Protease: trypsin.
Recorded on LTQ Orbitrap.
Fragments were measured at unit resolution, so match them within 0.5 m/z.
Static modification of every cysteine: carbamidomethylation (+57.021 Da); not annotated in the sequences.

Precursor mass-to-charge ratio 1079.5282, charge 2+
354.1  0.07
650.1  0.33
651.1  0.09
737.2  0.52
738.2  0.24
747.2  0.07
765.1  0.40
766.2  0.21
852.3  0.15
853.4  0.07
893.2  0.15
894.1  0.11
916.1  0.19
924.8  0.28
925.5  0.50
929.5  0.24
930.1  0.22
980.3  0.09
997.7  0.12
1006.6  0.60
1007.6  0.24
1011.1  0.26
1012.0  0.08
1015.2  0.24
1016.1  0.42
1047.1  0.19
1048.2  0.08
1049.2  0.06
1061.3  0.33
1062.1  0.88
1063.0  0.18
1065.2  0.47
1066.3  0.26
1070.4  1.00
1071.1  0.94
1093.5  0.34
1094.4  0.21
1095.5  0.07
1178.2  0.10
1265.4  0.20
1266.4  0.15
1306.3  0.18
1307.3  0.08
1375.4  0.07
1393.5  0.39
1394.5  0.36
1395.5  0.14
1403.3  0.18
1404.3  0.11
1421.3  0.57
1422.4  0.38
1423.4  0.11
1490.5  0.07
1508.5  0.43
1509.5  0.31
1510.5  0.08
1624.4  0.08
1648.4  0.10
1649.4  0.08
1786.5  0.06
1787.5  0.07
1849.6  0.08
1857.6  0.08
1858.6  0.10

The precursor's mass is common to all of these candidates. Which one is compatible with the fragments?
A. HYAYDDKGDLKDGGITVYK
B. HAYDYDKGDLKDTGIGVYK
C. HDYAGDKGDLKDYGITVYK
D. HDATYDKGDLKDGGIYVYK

A
Ion types: b and y; matched: 21 for A, 19 for B, 4 for C and 4 for D.

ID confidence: near certain, 99%
Annotation: [(354.1, "b3-H2O"), (650.1, "b5"), (651.1, "b5 13C"), (737.2, "y7"), (738.2, "y7 13C"), (747.2, "b6-H2O"), (765.1, "b6"), (766.2, "b6 13C"), (852.3, "y8"), (853.4, "y8 13C"), (893.2, "b7"), (894.1, "b7 13C"), (924.8, "b17^2"), (929.5, "y17^2"), (980.3, "y9"), (1006.6, "b18^2"), (1011.1, "y18^2"), (1047.1, "b9-H2O"), (1065.2, "b9"), (1066.3, "b9 13C"), (1070.4, "parent-H2O^2"), (1071.1, "parent-NH3^2"), (1093.5, "y10"), (1094.4, "y10 13C"), (1178.2, "b10"), (1265.4, "y12"), (1266.4, "y12 13C"), (1306.3, "b11"), (1307.3, "b11 13C"), (1375.4, "y13-H2O"), (1393.5, "y13"), (1394.5, "y13 13C"), (1403.3, "b12-H2O"), (1404.3, "b12-H2O 13C"), (1421.3, "b12"), (1422.4, "b12 13C"), (1490.5, "y14-H2O"), (1508.5, "y14"), (1509.5, "y14 13C"), (1648.4, "b15"), (1649.4, "b15 13C"), (1786.5, "y16"), (1787.5, "y16 13C"), (1857.6, "y17"), (1858.6, "y17 13C")]